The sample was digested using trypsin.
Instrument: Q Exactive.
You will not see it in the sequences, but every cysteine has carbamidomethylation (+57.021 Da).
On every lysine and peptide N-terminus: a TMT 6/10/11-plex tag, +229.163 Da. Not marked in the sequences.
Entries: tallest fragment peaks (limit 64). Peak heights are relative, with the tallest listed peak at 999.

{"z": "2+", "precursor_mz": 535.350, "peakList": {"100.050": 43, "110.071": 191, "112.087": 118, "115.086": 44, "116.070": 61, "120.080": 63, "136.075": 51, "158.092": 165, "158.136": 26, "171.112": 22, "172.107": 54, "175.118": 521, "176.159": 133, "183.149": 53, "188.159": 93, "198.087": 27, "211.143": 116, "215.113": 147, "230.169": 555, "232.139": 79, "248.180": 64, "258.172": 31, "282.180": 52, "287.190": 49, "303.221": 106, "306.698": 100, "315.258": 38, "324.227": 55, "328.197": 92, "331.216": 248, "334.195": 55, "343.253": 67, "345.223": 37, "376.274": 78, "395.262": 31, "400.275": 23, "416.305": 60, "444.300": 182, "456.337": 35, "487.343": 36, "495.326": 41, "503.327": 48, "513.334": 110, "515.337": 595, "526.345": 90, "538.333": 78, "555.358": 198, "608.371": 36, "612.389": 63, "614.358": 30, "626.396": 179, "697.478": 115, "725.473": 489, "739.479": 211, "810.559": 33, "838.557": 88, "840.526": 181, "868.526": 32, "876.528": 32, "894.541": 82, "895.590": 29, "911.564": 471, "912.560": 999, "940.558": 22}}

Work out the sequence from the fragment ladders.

With a charge of 2+, the precursor at m/z 535.350 amounts to 1068.685 Da as a neutral molecule.

y ions in order from the C-terminus, measured from water plus a proton (19.018):
y1 175.118: +156.100 = R
y2 232.139: +57.021 = G
y3 345.223: +113.084 = L/I
y5 555.358: +210.135 = tentatively L/I + P, order unknown
y6 626.396: +71.038 = A
y7 739.479: +113.083 = L/I
MH+ - last y ion: 330.21 = T with the terminal +229.16

b series, reading in from the N-terminus, initial value a proton (1.007):
b1 331.216: +330.209 = T with the terminal +229.16
b2 444.300: +113.084 = L/I
b3 515.337: +71.037 = A
b4 612.389: +97.052 = P
b5 725.473: +113.084 = L/I
b6 838.557: +113.084 = L/I
Remaining mass between the last b ion and MH+ - H2O: 213.13 = tentatively G + R, or N + V, order unknown

Result: TIAPLIGR, 1068.686 Da (calculated). The steps do not tell L from I, so the letters chosen there are not shown by the ladders.

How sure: high
Fragment matches:
112.087 immonium R-NH3
158.092 y1-NH3
171.112 int(IG)
175.118 y1
183.149 int(PL-CO)
211.143 int(PL)
215.113 y2-NH3
230.169 cleaved tag
232.139 y2
282.180 int(IAP)
303.221 a1
324.227 int(PLI)
328.197 y3-NH3
331.216 b1
345.223 y3
395.262 int(IAPL)
416.305 a2
444.300 b2
487.343 a3
515.337 b3
526.345 precursor-H2O++
538.333 y5-NH3
555.358 y5
612.389 b4
626.396 y6
697.478 a5
725.473 b5
739.479 y7
810.559 a6
838.557 b6